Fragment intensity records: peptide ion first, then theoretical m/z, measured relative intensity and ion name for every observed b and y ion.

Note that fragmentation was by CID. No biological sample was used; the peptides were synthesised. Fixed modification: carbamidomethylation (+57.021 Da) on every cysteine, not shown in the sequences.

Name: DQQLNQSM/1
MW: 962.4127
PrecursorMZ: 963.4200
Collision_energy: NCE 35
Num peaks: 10
365.1489 11 y3
372.1514 118 b3
479.1919 125 y4
485.2354 203 b4
592.2759 131 y5
599.2784 234 b5
720.3345 260 y6
727.3369 999 b6
814.3690 819 b7
848.3931 43 y7

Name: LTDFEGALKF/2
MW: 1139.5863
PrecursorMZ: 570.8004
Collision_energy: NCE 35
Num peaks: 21
166.0863 86 y1
215.1390 133 b2
294.1812 279 y2
330.1660 44 b3
406.2211 5 y7^2
407.2653 79 y3
463.7346 10 y8^2
477.2344 59 b4
478.3024 40 y4
488.2609 304 b9^2
514.2584 25 y9^2
535.3239 188 y5
606.2770 170 b5
663.2985 25 b6
664.3665 141 y6
734.3356 172 b7
811.4349 164 y7
847.4196 999 b8
926.4618 604 y8
975.5146 555 b9
1027.5095 89 y9

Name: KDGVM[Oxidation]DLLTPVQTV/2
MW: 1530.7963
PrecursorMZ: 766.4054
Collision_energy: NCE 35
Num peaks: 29
219.1339 7 y2
244.1292 3 b2
301.1506 1 b3
347.1925 60 y3
388.1864 1 b7^2
400.2191 9 b4
446.2609 5 y4
495.2522 2 b9^2
543.3137 657 y5
547.2545 16 b5
593.3128 18 b11^2
644.3614 557 y6
657.3421 120 b12^2
662.2814 32 b6
707.8660 256 b13^2
757.4454 469 y7
775.3655 65 b7
870.5295 37 y8
888.4495 730 b8
985.5565 16 y9
989.4972 999 b9
1086.5499 5 b10
1132.5918 14 y10
1185.6184 201 b11
1231.6603 1 y11
1288.6818 5 y12
1313.6770 105 b12
1403.7086 1 y13
1414.7246 1 b13

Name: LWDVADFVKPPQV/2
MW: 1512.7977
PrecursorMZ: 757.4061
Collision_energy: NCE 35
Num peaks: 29
246.1448 7 y2
300.1707 49 b2
334.2105 2 y6^2
343.1976 73 y3
415.1976 120 b3
440.2504 935 y4
465.2582 1 y8^2
514.2660 80 b4
550.3110 38 y10^2
568.3453 999 y5
585.3031 105 b5
586.3110 33 b10^2
607.8244 6 y11^2
634.8373 17 b11^2
667.4138 304 y6
698.8666 57 b12^2
700.3301 134 b6
814.4822 164 y7
847.3985 251 b7
929.5091 302 y8
946.4669 974 b8
1000.5462 268 y9
1074.5619 436 b9
1099.6146 50 y10
1171.6146 16 b10
1214.6416 93 y11
1268.6674 50 b11
1396.7260 2 b12
1400.7208 1 y12

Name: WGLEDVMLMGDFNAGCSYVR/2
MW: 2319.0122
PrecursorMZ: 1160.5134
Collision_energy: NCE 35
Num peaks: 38
357.1921 6 b3
437.2507 25 y3
486.2347 46 b4
524.2827 60 y4
594.7587 2 y10^2
601.2617 63 b5
623.2695 4 y11^2
684.3134 66 y5
700.3301 67 b6
741.3348 265 y6
745.3318 6 y13^2
810.8520 7 y14^2
812.3719 183 y7
831.3705 94 b7
860.3862 5 y15^2
926.4149 257 y8
944.4546 150 b8
982.4210 36 y17^2
1038.9630 4 y18^2
1067.4738 12 y19^2
1073.4833 280 y9
1075.4951 225 b9
1132.5166 71 b10
1188.5103 159 y10
1245.5317 999 y11
1247.5435 304 b11
1376.5721 588 y12
1394.6119 47 b12
1489.6562 348 y13
1508.6549 51 b13
1579.6920 58 b14
1620.6968 271 y14
1636.7134 13 b15
1719.7651 63 y15
1796.7440 15 b16
1834.7921 47 y16
1883.7761 7 b17
1963.8347 4 y17